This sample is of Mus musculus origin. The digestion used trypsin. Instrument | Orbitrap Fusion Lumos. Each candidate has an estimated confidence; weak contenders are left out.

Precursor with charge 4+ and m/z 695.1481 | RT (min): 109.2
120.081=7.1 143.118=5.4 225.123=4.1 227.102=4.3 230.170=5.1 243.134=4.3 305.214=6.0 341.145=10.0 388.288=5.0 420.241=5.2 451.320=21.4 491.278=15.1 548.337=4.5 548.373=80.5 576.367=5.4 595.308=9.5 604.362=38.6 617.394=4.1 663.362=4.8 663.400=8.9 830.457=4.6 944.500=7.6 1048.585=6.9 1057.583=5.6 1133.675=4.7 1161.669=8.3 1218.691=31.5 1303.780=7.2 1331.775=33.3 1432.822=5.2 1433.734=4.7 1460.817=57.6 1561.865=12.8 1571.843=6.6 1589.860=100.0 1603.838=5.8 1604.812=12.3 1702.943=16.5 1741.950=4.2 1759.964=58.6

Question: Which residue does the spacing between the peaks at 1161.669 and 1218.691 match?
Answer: The two peaks differ by 57.022; this matches glycine (G), residue mass 57.021.

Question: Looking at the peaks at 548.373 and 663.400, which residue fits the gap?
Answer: Measured gap 115.027 versus residue mass 115.027: a match to aspartate (D).

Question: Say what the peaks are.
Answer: 120.08 -> immonium F | 225.12 -> internal-LE-H2O | 243.13 -> internal-LE | 305.21 -> whole tag | 451.32 -> y(1) | 548.37 -> y(2) | 663.40 -> y(3) | 1048.59 -> b(6) | 1133.68 -> a(7) | 1161.67 -> b(7) | 1218.69 -> b(8) | 1303.78 -> a(9) | 1331.78 -> b(9) | 1432.82 -> a(10) | 1460.82 -> b(10) | 1561.87 -> a(11) | 1571.84 -> b(11)-H2O | 1589.86 -> b(11) | 1702.94 -> b(12) | 1741.95 -> b(13)-H2O | 1759.96 -> b(13)

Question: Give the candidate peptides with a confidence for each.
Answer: [TMTpro]-RPFTQNLGLEELGIELDPK[TMTpro], 99%

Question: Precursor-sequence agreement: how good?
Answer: The theoretical value, m/z 695.1478, yields a relative error of +0.5 ppm.

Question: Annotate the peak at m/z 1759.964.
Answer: m/z 1759.964 represents b(13), namely the first 13 residues (RPFTQNLGLEELG), charge 1+.

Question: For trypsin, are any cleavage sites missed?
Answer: No missed cleavages.